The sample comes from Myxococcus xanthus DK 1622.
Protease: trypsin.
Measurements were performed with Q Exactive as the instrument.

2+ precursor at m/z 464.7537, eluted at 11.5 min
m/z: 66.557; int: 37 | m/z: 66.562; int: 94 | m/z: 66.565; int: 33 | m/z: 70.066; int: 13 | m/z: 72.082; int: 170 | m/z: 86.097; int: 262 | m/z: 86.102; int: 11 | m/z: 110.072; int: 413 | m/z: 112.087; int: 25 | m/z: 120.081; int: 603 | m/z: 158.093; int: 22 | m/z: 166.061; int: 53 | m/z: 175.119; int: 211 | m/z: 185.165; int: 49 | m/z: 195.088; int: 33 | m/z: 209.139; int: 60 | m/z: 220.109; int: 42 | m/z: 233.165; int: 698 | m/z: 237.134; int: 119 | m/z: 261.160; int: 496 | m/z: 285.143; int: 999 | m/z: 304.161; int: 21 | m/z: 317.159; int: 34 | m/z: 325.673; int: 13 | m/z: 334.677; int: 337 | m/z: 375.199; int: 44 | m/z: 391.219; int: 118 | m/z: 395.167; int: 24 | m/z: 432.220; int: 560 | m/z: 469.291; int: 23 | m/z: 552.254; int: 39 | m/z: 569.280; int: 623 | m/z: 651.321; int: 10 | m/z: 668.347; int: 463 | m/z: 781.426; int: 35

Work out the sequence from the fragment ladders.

Converting the precursor at m/z 464.7537 (2+) to neutral mass gives 927.493 Da.

y ions: C-terminus first, starting mass water plus a proton (19.018):
y1 175.119: +156.101 = R
y2 304.161: +129.042 = E
y3 375.199: +71.038 = A
y4 432.220: +57.021 = G
y5 569.280: +137.060 = H
y6 668.347: +99.067 = V
y7 781.426: +113.079 = L/I
Beyond the last y ion, up to the whole peptide (MH+): 147.07 = F

Match: FLVHGAER, calculated mass 927.493 Da. The mass differences alone cannot distinguish L from I.

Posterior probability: 99%
Peak labels: 285.143 -> y5++, 233.165 -> a2, 569.280 -> y5, 120.081 -> imm. F, 432.220 -> y4, 261.160 -> b2, 668.347 -> y6, 110.072 -> imm. H, 334.677 -> y6++, 86.097 -> imm. L/I, 175.119 -> y1, 72.082 -> imm. V, 237.134 -> internal-VH, 391.219 -> y7++, 209.139 -> internal-VH-CO, 375.199 -> y3, 552.254 -> y5-NH3, 781.426 -> y7, 195.088 -> internal-HG, 112.087 -> imm. R-NH3, 395.167 -> internal-HGAE, 158.093 -> y1-NH3, 304.161 -> y2, 325.673 -> y6-H2O++, 651.321 -> y6-NH3